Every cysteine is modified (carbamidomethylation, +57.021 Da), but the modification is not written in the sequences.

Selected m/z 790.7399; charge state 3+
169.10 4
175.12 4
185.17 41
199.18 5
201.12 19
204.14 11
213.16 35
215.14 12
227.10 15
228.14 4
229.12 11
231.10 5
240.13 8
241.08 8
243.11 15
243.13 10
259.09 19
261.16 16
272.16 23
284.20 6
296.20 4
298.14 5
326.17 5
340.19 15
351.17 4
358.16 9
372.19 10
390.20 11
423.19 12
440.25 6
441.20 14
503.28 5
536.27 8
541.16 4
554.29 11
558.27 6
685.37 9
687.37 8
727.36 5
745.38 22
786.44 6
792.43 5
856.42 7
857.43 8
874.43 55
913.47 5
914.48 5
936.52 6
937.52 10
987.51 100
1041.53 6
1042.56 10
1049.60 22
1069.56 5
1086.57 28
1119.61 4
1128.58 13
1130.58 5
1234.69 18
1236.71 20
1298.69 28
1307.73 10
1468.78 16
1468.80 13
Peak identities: 231.10 -> a2, 241.08 -> b2-H2O, 259.09 -> b2, 261.16 -> y2, 358.16 -> internal-LED, 372.19 -> y3-H2O, 390.20 -> y3, 441.20 -> b4-H2O, 503.28 -> y4, 554.29 -> b5-H2O, 685.37 -> b6, 727.36 -> y6-H2O, 745.38 -> y6, 856.42 -> y7-H2O, 874.43 -> y7, 987.51 -> y8, 1069.56 -> y9-NH3, 1086.57 -> y9
Leading candidate: EEISLLEDLNQVIENQLENK (strong, 90%)
Mods: none
Chemical formula: C101H168N26O39
Error: +0.7 ppm
Matched intensity: 40%
Bond coverage: 9 of 19
Measured neutral mass: 2369.198 Da

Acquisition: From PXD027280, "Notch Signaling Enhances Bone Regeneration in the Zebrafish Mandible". Sample origin: Danio rerio. Peptides were produced with trypsin as the protease. The peptides were measured on Q Exactive HF. The software merged each recognised isotope cluster into one peak at charge 1.